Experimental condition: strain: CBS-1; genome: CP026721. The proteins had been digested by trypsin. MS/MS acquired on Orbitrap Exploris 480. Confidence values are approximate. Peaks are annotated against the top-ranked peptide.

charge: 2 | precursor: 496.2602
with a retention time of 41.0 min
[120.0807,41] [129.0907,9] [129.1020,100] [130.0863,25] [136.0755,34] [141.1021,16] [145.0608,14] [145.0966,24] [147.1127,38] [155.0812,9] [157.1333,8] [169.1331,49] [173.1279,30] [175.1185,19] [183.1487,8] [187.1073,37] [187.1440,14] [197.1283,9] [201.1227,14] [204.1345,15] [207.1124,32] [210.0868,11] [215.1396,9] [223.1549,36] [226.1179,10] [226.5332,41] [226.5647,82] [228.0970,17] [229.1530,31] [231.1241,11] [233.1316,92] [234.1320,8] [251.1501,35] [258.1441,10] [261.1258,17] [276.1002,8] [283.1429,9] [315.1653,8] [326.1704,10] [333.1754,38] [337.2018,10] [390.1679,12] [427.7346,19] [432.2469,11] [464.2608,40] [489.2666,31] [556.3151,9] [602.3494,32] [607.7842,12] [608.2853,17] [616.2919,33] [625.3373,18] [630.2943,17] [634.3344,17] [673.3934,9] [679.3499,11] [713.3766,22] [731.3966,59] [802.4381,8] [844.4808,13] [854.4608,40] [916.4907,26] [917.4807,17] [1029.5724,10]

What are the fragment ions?
147.1127	y1+ +K
333.1754	y3+ +GE
432.2469	y4+ +V
489.2666	y5+ +G
602.3494	y6+ +L
731.3966	y7+ +E
844.4808	y8+ +I
261.1258	b2+ +M[+15.9949]I
390.1679	b3+ +E
129.1020	y1-H2O+
130.0863	y1-NH3+
258.1441	y2-H2O+
315.1653	y3-H2O+
713.3766	y7-H2O+
197.1283	b2-CH4SO+
326.1704	b3-CH4SO+
233.1316	a2+
464.2608	prec-CH4SO++

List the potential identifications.
1. M[+15.9949]IELGVGEK (99%)

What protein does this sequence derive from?
TIGR00266 family protein (CBS1_04725, A0ABX5QRW5), residues 146 to 154.

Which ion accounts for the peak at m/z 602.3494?
The ion at m/z 602.3494 is y6+, corresponding to the last 6 residues (LGVGEK), charge 1+.

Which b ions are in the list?
b2 and b3.

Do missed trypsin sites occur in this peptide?
None present.